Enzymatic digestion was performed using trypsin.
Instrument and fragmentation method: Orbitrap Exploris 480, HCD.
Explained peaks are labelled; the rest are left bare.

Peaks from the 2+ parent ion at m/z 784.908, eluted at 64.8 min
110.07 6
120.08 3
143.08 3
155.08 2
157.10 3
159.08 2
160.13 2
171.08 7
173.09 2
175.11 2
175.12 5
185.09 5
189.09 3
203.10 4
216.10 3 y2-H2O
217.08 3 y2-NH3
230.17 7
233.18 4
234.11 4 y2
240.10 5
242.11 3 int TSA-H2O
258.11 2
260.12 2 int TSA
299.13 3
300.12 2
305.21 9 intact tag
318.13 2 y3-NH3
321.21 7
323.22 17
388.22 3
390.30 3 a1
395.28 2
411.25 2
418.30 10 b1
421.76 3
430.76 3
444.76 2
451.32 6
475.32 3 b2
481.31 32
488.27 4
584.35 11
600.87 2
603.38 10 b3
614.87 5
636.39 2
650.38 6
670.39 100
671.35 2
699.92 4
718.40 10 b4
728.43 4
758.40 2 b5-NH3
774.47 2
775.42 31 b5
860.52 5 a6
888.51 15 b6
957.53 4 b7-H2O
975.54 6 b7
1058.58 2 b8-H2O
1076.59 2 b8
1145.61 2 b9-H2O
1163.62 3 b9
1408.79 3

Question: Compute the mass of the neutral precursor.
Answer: The value is 1567.801 Da, the product of (m/z − 1.00728) and 2.

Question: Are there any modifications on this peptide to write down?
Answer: Yes, the following: a TMTpro tag on the N-terminus.

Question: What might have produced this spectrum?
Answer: [TMTpro]-IGQDGISTSATTN
P(correct): 99%

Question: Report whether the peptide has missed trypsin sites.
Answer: Zero missed sites.

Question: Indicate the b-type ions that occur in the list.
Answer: b1, b2, b3, b4, b5, b6, b7, b8 and b9.

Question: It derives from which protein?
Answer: Apolipoprotein B-100 (APOB, P04114), residues 1647 to 1659.

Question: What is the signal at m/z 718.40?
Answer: m/z 718.40 = b4; the first 4 residues (IGQD), charge 1+.